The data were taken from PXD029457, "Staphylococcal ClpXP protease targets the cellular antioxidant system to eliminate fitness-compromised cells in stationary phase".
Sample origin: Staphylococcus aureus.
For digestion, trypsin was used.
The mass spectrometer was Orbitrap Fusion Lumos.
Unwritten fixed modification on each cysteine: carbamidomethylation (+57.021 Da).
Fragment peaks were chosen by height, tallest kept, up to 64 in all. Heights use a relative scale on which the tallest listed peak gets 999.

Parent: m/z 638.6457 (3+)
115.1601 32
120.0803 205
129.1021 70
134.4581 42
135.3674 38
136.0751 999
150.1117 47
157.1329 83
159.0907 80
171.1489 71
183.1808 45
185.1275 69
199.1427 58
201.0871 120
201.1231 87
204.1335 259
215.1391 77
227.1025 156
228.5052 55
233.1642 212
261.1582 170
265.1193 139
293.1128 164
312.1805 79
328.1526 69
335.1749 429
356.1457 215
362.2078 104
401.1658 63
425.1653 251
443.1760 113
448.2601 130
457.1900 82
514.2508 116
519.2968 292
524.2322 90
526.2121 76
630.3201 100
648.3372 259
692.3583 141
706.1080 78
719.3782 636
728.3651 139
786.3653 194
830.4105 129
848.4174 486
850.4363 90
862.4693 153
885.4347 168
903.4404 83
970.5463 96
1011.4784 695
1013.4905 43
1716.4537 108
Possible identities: {"FLTPEESVYEAEALMGK": "99%"}
Chemical formula: C86H132N18O29S; Theoretical neutral mass: 1912.9128 Da; Precursor mass error: +1.3 ppm; Bond coverage: 10 of 16; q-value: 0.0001; Specificity: one end was not made by the enzyme
Fragment matches: 120.08 [immonium F]; 129.10 [y1-18]; 136.08 [immonium Y]; 157.13 [internal AL-28]; 185.13 [internal AL]; 201.09 [internal EA]; 204.13 [y2]; 215.14 [internal LT]; 227.10 [internal PE]; 233.16 [a2]; 261.16 [b2]; 265.12 [internal YE-28]; 293.11 [internal YE]; 328.15 [internal TPE]; 335.17 [y3]; 356.15 [internal PEE]; 362.21 [b3]; 401.17 [internal EAEA]; 443.18 [internal PEES]; 448.26 [y4]; 457.19 [internal TPEE]; 519.30 [y5]; 630.32 [y6-18]; 648.34 [y6]; 719.38 [y7]; 786.37 [b7-18]; 830.41 [y8-18]; 848.42 [y8]; 885.43 [b8-18]; 903.44 [b8]; 1011.48 [y9]